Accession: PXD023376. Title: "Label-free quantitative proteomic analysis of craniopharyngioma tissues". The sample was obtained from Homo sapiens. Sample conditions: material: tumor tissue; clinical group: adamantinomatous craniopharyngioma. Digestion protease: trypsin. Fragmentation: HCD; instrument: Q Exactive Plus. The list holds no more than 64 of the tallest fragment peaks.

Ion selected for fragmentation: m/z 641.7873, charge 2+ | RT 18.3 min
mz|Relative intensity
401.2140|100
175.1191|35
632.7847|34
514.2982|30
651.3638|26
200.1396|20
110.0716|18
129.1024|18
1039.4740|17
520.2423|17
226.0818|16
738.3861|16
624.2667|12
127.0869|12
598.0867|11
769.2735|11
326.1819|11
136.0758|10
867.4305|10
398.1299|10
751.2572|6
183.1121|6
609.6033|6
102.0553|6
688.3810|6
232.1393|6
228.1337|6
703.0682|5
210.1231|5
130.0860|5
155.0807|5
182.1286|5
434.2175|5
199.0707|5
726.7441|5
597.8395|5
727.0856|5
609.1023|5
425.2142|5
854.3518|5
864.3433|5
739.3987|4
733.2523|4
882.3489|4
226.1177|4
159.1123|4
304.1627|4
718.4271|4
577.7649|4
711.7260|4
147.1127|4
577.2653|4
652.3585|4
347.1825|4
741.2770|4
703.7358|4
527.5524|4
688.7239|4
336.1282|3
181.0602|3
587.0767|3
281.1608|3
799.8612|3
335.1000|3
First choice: ENGDESHLPER
Estimated confidence: 0.99
Next best: n/a
Modified residues: none; Molecular formula: C51H79N17O22; Bonds covered: 9 of 10; Protein's organism: Homo sapiens; Residues whose order the peaks leave open: G3-D4
Annotation:
102.0553  a1
110.0716  immonium H
175.1191  y1
226.0818  b2-H2O
304.1627  y2
326.1819  y5(2+)
398.1299  b4-H2O
401.2140  y3
425.2142  y7-H2O(2+)
434.2175  y7(2+)
514.2982  y4
520.2423  y9(2+)
577.2653  y10(2+)
577.7649  y10(2+) M+1
632.7847  precursor-H2O(2+)
651.3638  y5
738.3861  y6
741.2770  a7
751.2572  b7-H2O
769.2735  b7
864.3433  b8-H2O
867.4305  y7
882.3489  b8
1039.4740  y9